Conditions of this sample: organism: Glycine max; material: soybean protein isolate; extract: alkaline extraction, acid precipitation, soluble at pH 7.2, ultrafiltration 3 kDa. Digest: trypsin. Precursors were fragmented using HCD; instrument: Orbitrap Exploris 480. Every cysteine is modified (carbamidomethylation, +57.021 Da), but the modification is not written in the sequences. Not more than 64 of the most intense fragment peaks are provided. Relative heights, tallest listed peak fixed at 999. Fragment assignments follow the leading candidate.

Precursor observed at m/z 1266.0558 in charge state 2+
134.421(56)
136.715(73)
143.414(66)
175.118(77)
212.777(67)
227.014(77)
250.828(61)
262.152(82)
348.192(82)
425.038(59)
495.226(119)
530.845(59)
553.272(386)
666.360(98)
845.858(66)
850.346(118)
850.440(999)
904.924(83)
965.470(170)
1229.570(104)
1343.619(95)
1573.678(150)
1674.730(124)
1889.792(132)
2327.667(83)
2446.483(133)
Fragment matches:
y1 +R 175.118
y2 +S 262.152
y5 +GAY 553.272
y6 +I 666.360
y8 +PS 850.440
y9 +D 965.470
y11 +TY 1229.570
y12 +N 1343.619
y14 +DD 1573.678
y15 +T 1674.730
y17 +TN 1889.792
b3 +IYA 348.192
b4 +M(+15.99) 495.226
Top hit: IYAM(+15.99)FTNTDDNTYDPSIGAYSR
Est. probability: 0.99
Modifications: oxidation on M4; Molecular formula: C110H159N27O40S; Precursor mass error: +0.5 ppm; Precursor neutral mass: 2530.097 Da